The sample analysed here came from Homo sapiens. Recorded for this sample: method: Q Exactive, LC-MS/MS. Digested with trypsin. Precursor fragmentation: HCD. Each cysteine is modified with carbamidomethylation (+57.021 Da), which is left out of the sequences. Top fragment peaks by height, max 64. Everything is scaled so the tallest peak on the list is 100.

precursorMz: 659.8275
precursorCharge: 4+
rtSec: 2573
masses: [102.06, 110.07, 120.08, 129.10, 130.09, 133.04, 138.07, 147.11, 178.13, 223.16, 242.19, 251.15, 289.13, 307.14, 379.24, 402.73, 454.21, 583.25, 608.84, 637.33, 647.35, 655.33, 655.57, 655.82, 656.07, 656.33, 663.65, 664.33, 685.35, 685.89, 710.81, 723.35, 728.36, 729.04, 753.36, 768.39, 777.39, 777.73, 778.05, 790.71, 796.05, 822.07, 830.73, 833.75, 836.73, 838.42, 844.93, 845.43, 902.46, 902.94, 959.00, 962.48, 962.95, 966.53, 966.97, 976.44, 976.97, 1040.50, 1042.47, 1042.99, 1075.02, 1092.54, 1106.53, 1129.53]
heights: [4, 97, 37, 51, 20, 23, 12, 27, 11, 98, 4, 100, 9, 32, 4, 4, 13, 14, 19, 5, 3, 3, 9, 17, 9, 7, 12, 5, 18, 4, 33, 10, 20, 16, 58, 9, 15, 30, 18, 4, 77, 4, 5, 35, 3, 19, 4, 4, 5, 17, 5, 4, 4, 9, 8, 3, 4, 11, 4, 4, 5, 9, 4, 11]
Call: HLKPGDRVAIEPGAPREN[+0.9840]DEFCK
Match confidence: secure
Formula: C113H178N34O37S; Calculated monoisotopic mass: 2635.2813 Da; Error: -0.1 ppm; Explained intensity: 80%; From protein: Sorbitol dehydrogenase (SORD, Q00796); Residues: 85-107; Organism: Homo sapiens; Neutral mass: 2635.281 Da; Stretches of unproven order: P4-D6, V8-E11, P12-G13, A14-D19
Fragment annotation: y1 147.11; y2 307.14; y3 454.21; y4 583.25; y12++ 710.81; y17+++ 663.65; y20++ 1129.53; y20+++ 753.36; y21+++ 796.05; y22+++ 833.75; b2 251.15; b3 379.24; b7++ 402.73; b11++ 608.84; b13++ 685.89; b19+++ 685.35; b20+++ 728.36; b21+++ 777.39; b22+++ 830.73; y1-H2O 129.10; y1-NH3 130.09; y2-H2O 289.13; a2 223.16; precursor-H2O++++ 655.33; precursor-NH3++++ 655.57; internal LK 242.19; Imm-E 102.06; Imm-H 110.07; Imm-F 120.08; Imm-C(cam) 133.04; precursor-NH3++++ M+1 655.82; precursor-NH3++++ M+2 656.07; b21+++ M+1 777.73